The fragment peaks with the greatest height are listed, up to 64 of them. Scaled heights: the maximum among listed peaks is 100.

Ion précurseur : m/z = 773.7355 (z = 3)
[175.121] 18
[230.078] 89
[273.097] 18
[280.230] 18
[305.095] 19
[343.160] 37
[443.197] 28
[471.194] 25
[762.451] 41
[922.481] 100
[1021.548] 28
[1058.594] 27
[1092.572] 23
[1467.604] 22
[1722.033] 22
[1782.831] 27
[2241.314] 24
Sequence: DNLILNVDGC(+57.02)IAVC(+57.02)FVDLLR (90%)
Chemical formula: C101H167N27O31S2; Calculated mass: 2318.1763 Da; Mass error: +3.6 ppm; Matched intensity: 59%; Backbone bonds with an ion: 7 of 19; Source protein: ATP citrate synthase (acl1, A0A8S8ZNB4); Protein positions: 579-598; Organism: Sordaria macrospora; Measured neutral mass: 2318.185 Da
Fragment matches: 175.121 [y1], 762.451 [y6], 922.481 [y7], 1021.548 [y8], 1092.572 [y9], 230.078 [b2], 343.160 [b3]

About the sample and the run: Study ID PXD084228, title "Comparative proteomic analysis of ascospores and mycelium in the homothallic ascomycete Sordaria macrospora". The biological source of the sample is Sordaria macrospora. enzyme=trypsin. Instrument used: Q Exactive HF. Fragmentation used: HCD.